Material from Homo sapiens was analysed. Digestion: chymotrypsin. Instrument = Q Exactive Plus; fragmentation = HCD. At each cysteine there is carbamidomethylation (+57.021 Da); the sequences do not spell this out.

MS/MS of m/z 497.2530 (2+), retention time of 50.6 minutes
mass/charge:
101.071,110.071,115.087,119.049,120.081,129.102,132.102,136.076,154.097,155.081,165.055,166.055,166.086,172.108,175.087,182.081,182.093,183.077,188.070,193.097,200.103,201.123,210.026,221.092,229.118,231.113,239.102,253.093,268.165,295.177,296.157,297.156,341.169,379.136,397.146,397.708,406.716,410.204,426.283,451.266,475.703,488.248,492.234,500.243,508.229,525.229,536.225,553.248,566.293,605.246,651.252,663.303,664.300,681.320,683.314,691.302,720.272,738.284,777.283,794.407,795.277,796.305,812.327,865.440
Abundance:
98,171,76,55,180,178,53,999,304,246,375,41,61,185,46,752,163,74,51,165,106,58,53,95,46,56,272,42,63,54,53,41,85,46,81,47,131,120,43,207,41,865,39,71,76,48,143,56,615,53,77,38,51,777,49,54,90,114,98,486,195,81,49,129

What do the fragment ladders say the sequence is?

The precursor appears at m/z 497.2530 with charge 2+; its neutral mass is 992.491 Da.

From a start of water plus a proton (19.018), the y ions read from the C-terminal end:
y1 182.081: +163.063 = Y
y3 451.266: +269.185 = a gap that could be L/I + R
y4 566.293: +115.027 = D
y5 681.320: +115.027 = D
y6 794.407: +113.087 = L/I
y7 865.440: +71.033 = A
Delta (MH+ - last y): 128.06 = Q

Combined: QALDD{269.185}Y. These steps give only the mass of each gap. Read L as L or I.

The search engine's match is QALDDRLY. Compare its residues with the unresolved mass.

RL weighs 269.185, for the gap of 269.185.
The whole peptide comes to 992.493 Da, against 992.491 measured.

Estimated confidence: very strong
Ions assigned:
182.08 y1 +Y
451.27 y3 +RL
566.29 y4 +D
681.32 y5 +D
794.41 y6 +L
397.71 y6^2
865.44 y7 +A
200.10 b2 +QA
406.72 b7^2
663.30 y5-H2O
664.30 y5-NH3
182.09 b2-H2O
183.08 b2-NH3
295.18 b3-H2O
296.16 b3-NH3
410.20 b4-H2O
525.23 b5-H2O
101.07 a1
172.11 a2
488.25 precursor-H2O^2
201.12 internal LD-CO
229.12 internal LD
500.24 internal LDDR
136.08 Imm-Y